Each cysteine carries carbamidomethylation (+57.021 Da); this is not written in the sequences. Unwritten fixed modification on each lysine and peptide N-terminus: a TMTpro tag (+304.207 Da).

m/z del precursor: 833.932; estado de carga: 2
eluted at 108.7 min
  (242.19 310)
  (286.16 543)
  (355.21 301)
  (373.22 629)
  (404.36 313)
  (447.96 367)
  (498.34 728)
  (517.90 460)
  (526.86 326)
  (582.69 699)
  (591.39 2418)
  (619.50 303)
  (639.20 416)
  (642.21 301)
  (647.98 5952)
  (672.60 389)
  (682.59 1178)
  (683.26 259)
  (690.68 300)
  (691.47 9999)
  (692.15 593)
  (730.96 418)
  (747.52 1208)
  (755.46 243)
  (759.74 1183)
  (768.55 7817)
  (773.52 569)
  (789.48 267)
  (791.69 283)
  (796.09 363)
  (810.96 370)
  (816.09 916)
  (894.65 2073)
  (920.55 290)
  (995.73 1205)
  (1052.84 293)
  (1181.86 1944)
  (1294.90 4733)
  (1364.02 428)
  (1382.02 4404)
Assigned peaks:
- 447.96: y3
- 647.98: y5
- 517.90: b2
Suggested sequence: VNELCVEALCR
How sure: fairly confident, 90%
Competing matches: n/a
Modified residues: only the fixed ones
Calculated monoisotopic mass: 1665.8503 Da
Explained intensity: 12%
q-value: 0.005
Source protein: Probable helicase senataxin (SETX, Q7Z333)
Protein positions: 129-139
Protein's organism: Homo sapiens
Observed mass: 1665.849 Da
Residues whose order the peaks leave open: V1-N2, E3-V6, E7-A8, L9-R11

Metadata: In terms of species, the sample is from Homo sapiens. The sample: strain: HEK293T; material: cell lysate, soluble fraction after heating; treatment: thermal gradient 42-62 °C (PISA). Digestion enzyme: trypsin. Precursors were fragmented using CID; instrument: Orbitrap Eclipse. Fragment tolerance: 0.5 m/z.